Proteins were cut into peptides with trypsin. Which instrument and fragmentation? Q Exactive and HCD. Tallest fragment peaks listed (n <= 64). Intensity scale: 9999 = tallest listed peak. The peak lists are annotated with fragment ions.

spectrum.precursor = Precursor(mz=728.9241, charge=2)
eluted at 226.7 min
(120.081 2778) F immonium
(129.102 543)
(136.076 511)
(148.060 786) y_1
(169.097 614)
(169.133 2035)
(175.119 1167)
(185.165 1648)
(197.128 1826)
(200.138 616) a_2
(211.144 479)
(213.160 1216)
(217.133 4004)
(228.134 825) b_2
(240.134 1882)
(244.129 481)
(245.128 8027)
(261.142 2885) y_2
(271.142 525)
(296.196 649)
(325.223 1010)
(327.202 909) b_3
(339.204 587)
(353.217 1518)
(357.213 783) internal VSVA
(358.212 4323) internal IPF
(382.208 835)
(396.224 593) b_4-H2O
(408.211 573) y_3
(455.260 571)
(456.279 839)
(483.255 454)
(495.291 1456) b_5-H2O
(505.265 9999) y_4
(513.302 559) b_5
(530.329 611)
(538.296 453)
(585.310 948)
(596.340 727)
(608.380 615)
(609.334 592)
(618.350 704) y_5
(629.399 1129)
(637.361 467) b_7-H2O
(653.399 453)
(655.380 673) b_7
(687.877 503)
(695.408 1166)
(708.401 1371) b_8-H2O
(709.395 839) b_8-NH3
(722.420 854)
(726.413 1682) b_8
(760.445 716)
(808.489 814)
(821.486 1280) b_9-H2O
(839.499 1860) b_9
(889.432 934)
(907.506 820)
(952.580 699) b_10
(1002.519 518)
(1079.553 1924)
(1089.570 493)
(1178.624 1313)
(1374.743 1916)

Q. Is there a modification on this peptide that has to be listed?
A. No modification to report.

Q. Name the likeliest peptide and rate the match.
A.
1. QVVSVAAALIPFLE - confident, 99%

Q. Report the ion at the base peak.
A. Peak at m/z 505.265, assigned y_4: the last 4 residues (PFLE), charge 1+.

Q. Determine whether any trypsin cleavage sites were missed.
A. No missed sites.

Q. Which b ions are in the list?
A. b2, b3, b5, b7, b8, b9 and b10.

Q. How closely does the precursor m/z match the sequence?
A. The mass error is 0.0 ppm, as the calculated m/z is 728.9241.